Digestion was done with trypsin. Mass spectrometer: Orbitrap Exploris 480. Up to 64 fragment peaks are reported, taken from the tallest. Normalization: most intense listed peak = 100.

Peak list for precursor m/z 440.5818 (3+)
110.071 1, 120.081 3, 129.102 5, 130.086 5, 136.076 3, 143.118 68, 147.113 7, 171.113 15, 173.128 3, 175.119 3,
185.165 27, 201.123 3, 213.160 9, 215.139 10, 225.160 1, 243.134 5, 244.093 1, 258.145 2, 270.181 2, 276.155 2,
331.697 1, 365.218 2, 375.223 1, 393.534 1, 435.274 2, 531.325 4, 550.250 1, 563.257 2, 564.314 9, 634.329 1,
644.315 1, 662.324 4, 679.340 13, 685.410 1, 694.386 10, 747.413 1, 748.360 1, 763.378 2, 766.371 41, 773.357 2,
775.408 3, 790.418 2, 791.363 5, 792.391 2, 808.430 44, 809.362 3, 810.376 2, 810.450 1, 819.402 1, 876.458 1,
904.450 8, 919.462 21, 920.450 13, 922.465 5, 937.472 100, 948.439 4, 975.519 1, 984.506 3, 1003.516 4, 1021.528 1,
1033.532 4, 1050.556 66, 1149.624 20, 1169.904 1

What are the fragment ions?
mz,ion
147.113,y1 +K
276.155,y2 +Q(deam)
375.223,y3 +V
531.325,y4 +R
694.386,y5 +Y
808.430,y6 +N
937.472,y7 +E
1050.556,y8 +L
1149.624,y9 +V
171.113,b2 +GI
270.181,b3 +V
129.102,y1-H2O
130.086,y1-NH3
258.145,y2-H2O
919.462,y7-H2O
920.450,y7-NH3
1033.532,y8-NH3
143.118,a2
185.165,internal IV-CO
213.160,internal IV
215.139,internal LE-CO
243.134,internal LE
244.093,internal EN
563.257,internal ENYR
136.076,Y immonium

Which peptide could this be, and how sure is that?
GIVLENYRVQ(deam)K (confident, 99%)